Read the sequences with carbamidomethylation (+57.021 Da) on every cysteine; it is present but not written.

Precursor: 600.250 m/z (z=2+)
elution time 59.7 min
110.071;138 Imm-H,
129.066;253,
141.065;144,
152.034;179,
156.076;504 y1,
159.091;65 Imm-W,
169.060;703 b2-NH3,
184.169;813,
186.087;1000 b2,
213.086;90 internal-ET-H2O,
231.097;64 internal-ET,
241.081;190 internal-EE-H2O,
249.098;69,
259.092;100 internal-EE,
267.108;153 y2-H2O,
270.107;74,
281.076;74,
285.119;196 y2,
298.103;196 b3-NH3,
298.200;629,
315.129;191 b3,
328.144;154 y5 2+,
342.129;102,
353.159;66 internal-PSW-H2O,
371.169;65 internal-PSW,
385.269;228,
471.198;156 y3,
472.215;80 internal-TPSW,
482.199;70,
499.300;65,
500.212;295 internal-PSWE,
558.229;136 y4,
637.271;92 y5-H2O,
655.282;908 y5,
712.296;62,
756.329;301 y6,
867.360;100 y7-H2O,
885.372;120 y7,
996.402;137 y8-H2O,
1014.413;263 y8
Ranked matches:
1. GQEETPSWEH, firm, 99%
Modifications: none
Calculated monoisotopic mass: 1198.4891 Da
Order not fixed by the main ion series: G1-Q2

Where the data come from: This one is from Homo sapiens. Method used for fragmentation: HCD.